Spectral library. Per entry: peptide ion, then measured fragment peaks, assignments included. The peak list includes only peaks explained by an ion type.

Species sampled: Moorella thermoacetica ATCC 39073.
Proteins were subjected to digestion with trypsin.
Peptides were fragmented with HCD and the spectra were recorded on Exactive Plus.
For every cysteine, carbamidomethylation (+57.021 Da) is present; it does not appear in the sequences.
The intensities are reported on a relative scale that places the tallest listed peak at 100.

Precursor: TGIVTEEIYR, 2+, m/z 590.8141
> 84.045=3 (immonium E-H2O)
> 86.097=100 (immonium L/I)
> 102.055=2 (immonium E)
> 112.087=2 (immonium R-NH3)
> 131.082=3 (a2)
> 136.076=4 (immonium Y)
> 143.118=3 (int. GI-CO)
> 158.092=2 (y1-NH3)
> 159.076=12 (b2)
> 171.113=3 (int. GI)
> 173.128=2 (int. VT-CO)
> 175.119=16 (y1)
> 183.113=2 (int. VT-H2O)
> 185.165=15 (int. IV-CO)
> 201.123=5 (int. VT)
> 213.087=2 (int. TE-H2O)
> 213.160=5 (int. IV)
> 231.097=2 (int. TE)
> 244.165=4 (a3)
> 254.149=2 (b3-H2O)
> 272.160=28 (b3)
> 321.156=4 (y2-NH3)
> 338.182=4 (y2)
> 343.234=2 (a4)
> 360.139=3 (int. TEE)
> 371.228=2 (b4)
> 446.231=1 (y7-H2O++)
> 451.266=6 (y3)
> 459.208=2 (int. VTEE)
> 580.308=9 (y4)
> 709.351=13 (y5)
> 792.386=2 (y6-H2O)
> 810.398=49 (y6)
> 891.456=3 (y7-H2O)
> 909.467=43 (y7)
> 1022.550=3 (y8)
> 1079.571=2 (y9)
Estimated probability: 0.99